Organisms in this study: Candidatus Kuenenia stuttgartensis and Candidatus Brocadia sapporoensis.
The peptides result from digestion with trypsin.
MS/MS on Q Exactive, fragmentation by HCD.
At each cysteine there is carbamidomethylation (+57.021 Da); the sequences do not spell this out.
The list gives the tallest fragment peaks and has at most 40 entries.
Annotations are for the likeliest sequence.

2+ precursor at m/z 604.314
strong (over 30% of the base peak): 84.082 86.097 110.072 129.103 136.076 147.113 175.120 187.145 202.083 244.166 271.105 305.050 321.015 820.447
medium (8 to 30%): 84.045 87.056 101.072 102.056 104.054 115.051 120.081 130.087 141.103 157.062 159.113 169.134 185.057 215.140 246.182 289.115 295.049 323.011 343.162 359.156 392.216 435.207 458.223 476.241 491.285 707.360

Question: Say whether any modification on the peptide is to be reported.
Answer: Negative.

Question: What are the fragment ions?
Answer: 84.082 K-NH3 immonium, 86.097 L/I immonium, 87.056 N immonium, 129.103 y(1)-H2O, 130.087 y(1)-NH3, 147.113 y(1), 185.057 b(2)-NH3, 202.083 b(2), 271.105 b(3)-H2O, 289.115 b(3), 359.156 DVGS internal, 392.216 y(4), 491.285 y(5), 707.360 y(7), 820.447 y(8)

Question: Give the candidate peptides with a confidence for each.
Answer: SNSVLTDVGSTK
Confidence: 99%

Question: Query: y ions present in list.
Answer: y1, y4, y5, y7 and y8.

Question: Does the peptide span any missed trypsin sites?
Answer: The peptide contains none.

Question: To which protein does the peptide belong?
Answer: Prephenate dehydrogenase (PheA, Q1Q6R0, Kuenenia stuttgartiensis), residues 90 to 101.

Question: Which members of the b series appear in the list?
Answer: b2 and b3.